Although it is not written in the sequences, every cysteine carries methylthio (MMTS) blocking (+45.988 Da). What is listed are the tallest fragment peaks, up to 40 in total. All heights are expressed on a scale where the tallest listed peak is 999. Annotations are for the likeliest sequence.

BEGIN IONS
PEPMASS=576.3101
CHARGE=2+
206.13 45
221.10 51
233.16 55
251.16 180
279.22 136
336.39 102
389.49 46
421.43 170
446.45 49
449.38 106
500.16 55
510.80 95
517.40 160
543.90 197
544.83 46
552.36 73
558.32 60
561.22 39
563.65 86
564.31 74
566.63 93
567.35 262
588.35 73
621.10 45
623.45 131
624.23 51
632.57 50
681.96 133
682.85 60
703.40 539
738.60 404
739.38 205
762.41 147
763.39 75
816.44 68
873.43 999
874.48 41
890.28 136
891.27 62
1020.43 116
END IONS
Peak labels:
446.45 → y4
517.40 → y5 +A
588.35 → y6 +A
703.40 → y7 +D
816.44 → y8 +I
873.43 → y9 +G
1020.43 → y10 +F
510.80 → y10²⁺
279.22 → b2 +MF
336.39 → b3 +G
449.38 → b4 +I
564.31 → b5 +D
251.16 → a2
421.43 → a4
567.35 → precursor-H2O²⁺
874.48 → y9+i
Possible peptides:
1. MFGIDAASIVK (prob. 99%)
Precursor error: +0.0 ppm | Backbone bonds with an ion: 7 of 10 | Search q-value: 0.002 | Residues whose order the peaks leave open: S8-K11

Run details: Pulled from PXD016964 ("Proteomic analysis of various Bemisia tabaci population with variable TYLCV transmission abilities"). Derived from Bemisia tabaci. Sample details: material: whole adult insects; medium: cotton seedlings. Proteolysis was carried out with trypsin. The spectra were recorded on LTQ Orbitrap Velos. Fragment masses are of low resolution, good to about 0.5 m/z.